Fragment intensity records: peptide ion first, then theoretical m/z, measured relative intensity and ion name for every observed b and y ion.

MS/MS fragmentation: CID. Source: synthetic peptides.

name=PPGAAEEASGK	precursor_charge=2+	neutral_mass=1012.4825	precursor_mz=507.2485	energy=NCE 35
| m/z | Rel. Int. | assignment |
| --- | --- | --- |
| 195.113 | 2 | b2 |
| 204.134 | 3 | y2 |
| 291.166 | 6 | y3 |
| 323.171 | 3 | b4 |
| 362.203 | 15 | y4 |
| 394.208 | 2 | b5 |
| 458.722 | 100 | y10²⁺ |
| 491.246 | 9 | y5 |
| 523.251 | 5 | b6 |
| 620.289 | 5 | y6 |
| 652.294 | 11 | b7 |
| 691.326 | 8 | y7 |
| 723.331 | 5 | b8 |
| 762.363 | 4 | y8 |
| 810.363 | 5 | b9 |
| 819.384 | 19 | y9 |
| 867.384 | 3 | b10 |
| 916.437 | 25 | y10 |

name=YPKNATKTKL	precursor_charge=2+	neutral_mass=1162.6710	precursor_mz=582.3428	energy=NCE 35
| m/z | Rel. Int. | assignment |
| --- | --- | --- |
| 260.197 | 7 | y2 |
| 261.123 | 7 | b2 |
| 287.653 | 2 | b5²⁺ |
| 361.245 | 10 | y3 |
| 388.237 | 2 | y7²⁺ |
| 389.218 | 9 | b3 |
| 402.224 | 2 | b7²⁺ |
| 452.748 | 100 | b8²⁺ |
| 489.340 | 3 | y4 |
| 500.811 | 40 | y9²⁺ |
| 503.261 | 19 | b4 |
| 516.795 | 96 | b9²⁺ |
| 574.298 | 31 | b5 |
| 590.387 | 5 | y5 |
| 661.424 | 13 | y6 |
| 675.346 | 5 | b6 |
| 775.467 | 33 | y7 |
| 803.441 | 22 | b7 |
| 903.562 | 13 | y8 |
| 904.489 | 3 | b8 |
| 1000.615 | 1 | y9 |

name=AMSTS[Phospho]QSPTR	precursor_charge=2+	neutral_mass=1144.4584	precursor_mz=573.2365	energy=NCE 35
| m/z | Rel. Int. | assignment |
| --- | --- | --- |
| 175.119 | 37 | y1 |
| 203.085 | 13 | b2 |
| 276.167 | 17 | y2 |
| 290.117 | 19 | b3 |
| 373.219 | 43 | y3 |
| 378.158 | 4 | y6²⁺ |
| 391.165 | 26 | b4 |
| 460.251 | 58 | y4 |
| 472.198 | 80 | y8²⁺ |
| 537.718 | 52 | y9²⁺ |
| 558.163 | 50 | b5 |
| 588.310 | 17 | y5 |
| 686.221 | 6 | b6 |
| 755.308 | 67 | y6 |
| 773.254 | 7 | b7 |
| 856.356 | 29 | y7 |
| 870.306 | 10 | b8 |
| 943.388 | 100 | y8 |
| 971.354 | 33 | b9 |

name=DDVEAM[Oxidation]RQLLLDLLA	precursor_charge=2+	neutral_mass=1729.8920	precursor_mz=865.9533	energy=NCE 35
| m/z | Rel. Int. | assignment |
| --- | --- | --- |
| 316.223 | 1 | y3 |
| 431.250 | 2 | y4 |
| 481.206 | 1 | b8²⁺ |
| 527.835 | 1 | y9²⁺ |
| 537.748 | 1 | b9²⁺ |
| 544.334 | 3 | y5 |
| 594.290 | 5 | b10²⁺ |
| 601.352 | 1 | y10²⁺ |
| 636.871 | 2 | y11²⁺ |
| 650.832 | 12 | b11²⁺ |
| 657.418 | 4 | y6 |
| 677.245 | 2 | b6 |
| 701.392 | 2 | y12²⁺ |
| 708.345 | 33 | b12²⁺ |
| 750.926 | 18 | y13²⁺ |
| 764.887 | 67 | b13²⁺ |
| 770.502 | 5 | y7 |
| 808.440 | 6 | y14²⁺ |
| 821.429 | 100 | b14²⁺ |
| 833.346 | 22 | b7 |
| 961.404 | 3 | b8 |
| 1054.662 | 2 | y9 |
| 1074.488 | 8 | b9 |
| 1187.573 | 9 | b10 |
| 1300.657 | 14 | b11 |
| 1415.683 | 3 | b12 |
| 1528.768 | 2 | b13 |

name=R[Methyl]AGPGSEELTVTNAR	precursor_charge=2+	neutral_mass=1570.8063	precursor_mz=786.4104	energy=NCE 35
| m/z | Rel. Int. | assignment |
| --- | --- | --- |
| 242.161 | 8 | b2 |
| 246.156 | 6 | y2 |
| 299.183 | 5 | b3 |
| 335.169 | 3 | b7²⁺ |
| 360.199 | 6 | y3 |
| 387.727 | 3 | y7²⁺ |
| 396.235 | 3 | b4 |
| 399.691 | 5 | b8²⁺ |
| 452.248 | 3 | y8²⁺ |
| 453.257 | 10 | b5 |
| 456.233 | 4 | b9²⁺ |
| 461.247 | 22 | y4 |
| 506.757 | 10 | b10²⁺ |
| 516.770 | 2 | y9²⁺ |
| 540.289 | 13 | b6 |
| 556.291 | 4 | b11²⁺ |
| 560.315 | 15 | y5 |
| 588.796 | 1 | y11²⁺ |
| 606.815 | 8 | b12²⁺ |
| 637.323 | 19 | y12²⁺ |
| 661.363 | 29 | y6 |
| 663.836 | 10 | b13²⁺ |
| 665.833 | 15 | y13²⁺ |
| 669.331 | 49 | b7 |
| 699.355 | 19 | b14²⁺ |
| 701.352 | 23 | y14²⁺ |
| 774.447 | 100 | y7 |
| 798.374 | 62 | b8 |
| 903.489 | 74 | y8 |
| 911.458 | 42 | b9 |
| 1012.506 | 34 | b10 |
| 1032.532 | 25 | y9 |
| 1111.574 | 70 | b11 |
| 1119.564 | 12 | y10 |
| 1176.585 | 12 | y11 |
| 1212.622 | 25 | b12 |
| 1273.638 | 25 | y12 |
| 1326.665 | 23 | b13 |
| 1330.660 | 62 | y13 |
| 1397.702 | 36 | b14 |
| 1401.697 | 37 | y14 |